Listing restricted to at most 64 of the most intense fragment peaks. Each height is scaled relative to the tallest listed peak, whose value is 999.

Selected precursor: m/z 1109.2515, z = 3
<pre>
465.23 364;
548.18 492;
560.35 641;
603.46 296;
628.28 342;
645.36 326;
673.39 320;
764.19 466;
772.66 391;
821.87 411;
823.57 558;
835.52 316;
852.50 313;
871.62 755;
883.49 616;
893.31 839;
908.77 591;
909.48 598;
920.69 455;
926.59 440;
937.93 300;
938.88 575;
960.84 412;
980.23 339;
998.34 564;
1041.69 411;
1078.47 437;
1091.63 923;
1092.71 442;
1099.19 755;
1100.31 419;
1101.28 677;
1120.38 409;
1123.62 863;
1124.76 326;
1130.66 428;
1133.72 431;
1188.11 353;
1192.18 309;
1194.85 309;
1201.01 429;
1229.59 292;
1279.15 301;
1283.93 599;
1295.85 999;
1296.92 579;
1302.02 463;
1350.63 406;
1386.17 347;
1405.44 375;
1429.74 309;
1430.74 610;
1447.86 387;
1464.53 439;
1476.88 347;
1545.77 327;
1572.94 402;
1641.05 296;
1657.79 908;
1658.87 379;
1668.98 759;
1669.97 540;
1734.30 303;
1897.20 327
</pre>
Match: AKIELSQTSETQIN[+0.9840]LPYITAGSAGPLHLDEK - speculative, 20%; else AKIELSQTSETQ[+0.9840]INLPYITAGSAGPLHLDEK - speculative, 5%
Observed mass: 3324.733 Da
Peak identities for the leading candidate:
m/z 871.62: b8
m/z 908.77: y8
m/z 1120.38: y21(2+)
m/z 1123.62: y11
m/z 1124.76: y11 M+1
m/z 1130.66: b21(2+)
m/z 1194.85: y12
m/z 1229.59: b24-H2O(2+) or b24-NH3(2+)
m/z 1279.15: y24(2+)
m/z 1295.85: y13
m/z 1296.92: y13 M+1
m/z 1386.17: y26(2+)
m/z 1429.74: b13
m/z 1641.05: b15-NH3
m/z 1668.98: y16
m/z 1669.97: y16 M+1
m/z 1897.20: y18

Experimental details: Material from Cutibacterium granulosum DSM 20700 was analysed. Digestion: trypsin. MS/MS on Orbitrap Fusion Lumos, fragmentation by CID. Fragment m/z values are accurate only to about 0.5.